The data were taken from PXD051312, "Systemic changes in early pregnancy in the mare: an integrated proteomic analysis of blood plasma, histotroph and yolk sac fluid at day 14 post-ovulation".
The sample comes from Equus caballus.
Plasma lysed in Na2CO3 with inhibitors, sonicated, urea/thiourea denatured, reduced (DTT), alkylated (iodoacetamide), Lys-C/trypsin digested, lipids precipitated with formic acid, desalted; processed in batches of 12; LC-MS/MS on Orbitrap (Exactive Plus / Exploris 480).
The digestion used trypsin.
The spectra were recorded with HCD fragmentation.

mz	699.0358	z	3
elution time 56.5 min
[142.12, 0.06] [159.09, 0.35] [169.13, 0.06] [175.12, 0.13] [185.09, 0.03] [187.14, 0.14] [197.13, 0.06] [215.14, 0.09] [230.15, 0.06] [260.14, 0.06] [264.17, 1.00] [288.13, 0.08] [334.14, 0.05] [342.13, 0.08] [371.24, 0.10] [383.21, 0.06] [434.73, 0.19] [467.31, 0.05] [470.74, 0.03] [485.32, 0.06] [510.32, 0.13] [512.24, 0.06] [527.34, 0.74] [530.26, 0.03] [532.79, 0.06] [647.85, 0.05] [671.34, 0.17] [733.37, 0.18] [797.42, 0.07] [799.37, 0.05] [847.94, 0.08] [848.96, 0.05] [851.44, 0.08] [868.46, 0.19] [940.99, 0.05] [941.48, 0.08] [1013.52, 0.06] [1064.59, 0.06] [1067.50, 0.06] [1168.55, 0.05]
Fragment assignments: {"175.12": "y1", "527.34": "y4", "264.17": "y4^2", "868.46": "y7", "434.73": "y7^2", "1064.59": "y9", "532.79": "y9^2", "733.37": "y13^2", "797.42": "y14^2", "847.94": "y15^2", "940.99": "y16^2", "215.14": "b2", "510.32": "y4-NH3", "851.44": "y7-NH3", "197.13": "b2-H2O", "383.21": "b3-H2O", "187.14": "a2", "230.15": "internal-TK", "260.14": "internal-TW-CO", "288.13": "internal-TW", "342.13": "internal-PED", "159.09": "W immonium"}
Suggested sequence: ITWTKGDQTPVPEDPRVR
Match probability: 0.90
Also possible: nothing close
Share of listed intensity explained: 78%; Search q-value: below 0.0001; Protein match: Lactoperoxidase (PXDN, A0A9L0TF86); Position in protein: 424-441; Protein's organism: Equus caballus; Neutral mass: 2094.086 Da